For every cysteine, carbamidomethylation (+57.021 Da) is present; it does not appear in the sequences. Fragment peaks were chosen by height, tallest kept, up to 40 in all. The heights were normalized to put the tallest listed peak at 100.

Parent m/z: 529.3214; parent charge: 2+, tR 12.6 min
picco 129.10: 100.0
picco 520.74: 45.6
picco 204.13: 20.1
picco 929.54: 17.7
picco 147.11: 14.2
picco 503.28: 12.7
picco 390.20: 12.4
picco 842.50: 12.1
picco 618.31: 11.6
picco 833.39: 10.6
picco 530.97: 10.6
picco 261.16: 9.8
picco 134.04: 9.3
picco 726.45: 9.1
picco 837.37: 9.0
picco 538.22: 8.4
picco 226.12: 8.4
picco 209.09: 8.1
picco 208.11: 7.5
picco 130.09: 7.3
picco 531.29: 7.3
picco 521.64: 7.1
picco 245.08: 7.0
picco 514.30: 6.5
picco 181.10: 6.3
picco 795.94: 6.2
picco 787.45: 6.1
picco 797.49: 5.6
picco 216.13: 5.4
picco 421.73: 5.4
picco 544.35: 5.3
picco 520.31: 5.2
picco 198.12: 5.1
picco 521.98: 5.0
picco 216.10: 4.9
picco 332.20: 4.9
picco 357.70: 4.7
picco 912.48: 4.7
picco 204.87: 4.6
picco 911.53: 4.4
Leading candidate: KSAQVVLANK
How sure: 0.99
Modified residues: none
Precursor mass error: -0.8 ppm
Intensity explained: 47%
Bond coverage: 6 of 9
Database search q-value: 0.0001
Observed mass: 1056.628 Da
Ions assigned: 129.10: y1-H2O, 130.09: y1-NH3, 147.11: y1, 198.12: b2-H2O, 216.13: b2, 261.16: y2, 332.20: y3, 514.30: b5, 520.31: parent-H2O²⁺, 544.35: y5, 726.45: b7, 797.49: b8, 842.50: y8, 911.53: b9, 929.54: y9

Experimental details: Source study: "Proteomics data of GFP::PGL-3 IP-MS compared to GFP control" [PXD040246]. The sample analysed here came from Caenorhabditis elegans. Conditions of this sample: material: embryos; treatment: heat stress (26 °C); extract: GFP-Trap immunoprecipitation. The proteins were cleaved with trypsin. Instrument and fragmentation method: Orbitrap Exploris 480, HCD.